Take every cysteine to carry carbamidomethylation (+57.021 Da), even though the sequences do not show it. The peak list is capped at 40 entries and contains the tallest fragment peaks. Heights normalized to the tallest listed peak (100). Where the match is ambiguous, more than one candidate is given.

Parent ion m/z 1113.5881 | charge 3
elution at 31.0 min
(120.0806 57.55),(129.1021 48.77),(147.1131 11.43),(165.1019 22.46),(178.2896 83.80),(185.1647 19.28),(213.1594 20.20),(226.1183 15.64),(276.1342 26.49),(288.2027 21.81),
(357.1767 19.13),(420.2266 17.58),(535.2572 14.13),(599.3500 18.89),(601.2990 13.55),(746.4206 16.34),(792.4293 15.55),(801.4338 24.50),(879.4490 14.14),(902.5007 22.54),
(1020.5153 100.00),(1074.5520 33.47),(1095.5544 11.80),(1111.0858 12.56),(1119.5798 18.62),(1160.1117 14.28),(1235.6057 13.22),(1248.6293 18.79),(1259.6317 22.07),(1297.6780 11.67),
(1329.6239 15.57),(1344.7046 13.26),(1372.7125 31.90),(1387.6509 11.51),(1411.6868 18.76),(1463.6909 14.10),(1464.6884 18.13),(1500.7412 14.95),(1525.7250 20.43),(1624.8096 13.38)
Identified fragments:
- imm(F), 120.08
- y1-H2O+, 129.10
- y1+, 147.11
- a2+, 185.16
- b2+, 213.16
- internal-PQ, 226.12
- internal-QF, 276.13
- y3+, 420.23
- y4+, 535.26
- internal-PQFLD, 601.30
- b6+, 746.42
- b15-H2O++, 792.43
- b15++, 801.43
- b8+, 902.50
- y8+, 1020.52
- b10+, 1074.55
- y9+, 1119.58
- b21++, 1160.11
- y10+, 1248.63
- b12+, 1259.63
- b13+, 1372.71
- y11+, 1411.69
- y12+, 1525.73
- y13+, 1624.81
Top candidate: VIVYRDGVGDGQLKTLVNYEVPQFLDCLK - confident
PTMs: only the fixed ones; Elemental formula: C151H240N38O45S; Calculated monoisotopic mass: 3337.7380 Da; Cleavages seen: 16 of 28; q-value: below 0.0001; From protein: Piwi-like protein 1 (Piwil1, Q9JMB7); Location: 698-726; Taxon: Mus musculus; Measured neutral mass: 3337.742 Da; Residues the ladder does not order: V1-I2, V3-D6, G7-V8, G9-D10, G11-Q12, K14-T15, P22-L25, C27-L28

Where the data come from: The sample is from Mus musculus. Conditions of this sample: material: chromatoid body from testis; genotype: Smg6 germ-cell conditional knockout (Ngn3-Cre); extract: DDX4 immunoprecipitation (chromatoid body isolation). enzyme=trypsin. Acquisition details: instrument LTQ Orbitrap Elite, fragmentation HCD.